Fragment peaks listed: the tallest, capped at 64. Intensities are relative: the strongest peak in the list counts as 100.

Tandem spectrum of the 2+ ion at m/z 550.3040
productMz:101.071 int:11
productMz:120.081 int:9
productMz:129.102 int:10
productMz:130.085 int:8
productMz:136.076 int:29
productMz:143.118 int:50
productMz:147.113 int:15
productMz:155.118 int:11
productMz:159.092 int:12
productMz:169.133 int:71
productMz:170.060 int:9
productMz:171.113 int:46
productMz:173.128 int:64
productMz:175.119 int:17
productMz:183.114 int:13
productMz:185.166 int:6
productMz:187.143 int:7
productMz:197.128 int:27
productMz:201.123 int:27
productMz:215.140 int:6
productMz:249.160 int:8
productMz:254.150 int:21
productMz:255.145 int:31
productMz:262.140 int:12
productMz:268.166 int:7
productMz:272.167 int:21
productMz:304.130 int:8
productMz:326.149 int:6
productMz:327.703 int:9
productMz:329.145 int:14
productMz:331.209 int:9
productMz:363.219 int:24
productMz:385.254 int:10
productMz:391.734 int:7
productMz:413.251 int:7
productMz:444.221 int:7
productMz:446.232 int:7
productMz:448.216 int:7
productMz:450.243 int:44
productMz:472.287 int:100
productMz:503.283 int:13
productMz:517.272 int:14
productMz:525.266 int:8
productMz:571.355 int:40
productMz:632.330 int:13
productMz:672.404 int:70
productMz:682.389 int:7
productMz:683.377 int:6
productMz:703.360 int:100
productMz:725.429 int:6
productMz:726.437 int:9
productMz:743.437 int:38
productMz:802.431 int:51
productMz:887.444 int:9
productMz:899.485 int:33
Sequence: LSPVAEQLDK 0.99
Monoisotopic mass: 1098.5921 Da | Precursor error: +1.2 ppm | Bond coverage: 7 of 9 | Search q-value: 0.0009 | Protein: Probable cytosol aminopeptidase (pepA, A0A191W6A9) | Precursor neutral mass: 1098.593 Da | Order not shown by the fragments: L1-S2, Q7-L8
Matched peaks: 147.113 (y1), 262.140 (y2), 503.283 (y4), 632.330 (y5), 703.360 (y6), 802.431 (y7), 899.485 (y8), 450.243 (y8²⁺), 201.123 (b2), 129.102 (y1-H2O), 130.085 (y1-NH3), 183.114 (b2-H2O), 173.128 (a2), 268.166 (int. PVA), 329.145 (int. AEQ), 525.266 (int. PVAEQ), 101.071 (imm(Q))

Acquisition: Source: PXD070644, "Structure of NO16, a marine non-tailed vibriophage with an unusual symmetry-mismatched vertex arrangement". The study covers Vibrio anguillarum and Elsinorevirus NO16. Experimental condition: strain: NO16; material: purified virions; extract: S-Trap trypsin digestion; genome: MH730557. Proteolytic enzyme: trypsin. MS2 spectra: HCD, acquired on Orbitrap Exploris 240.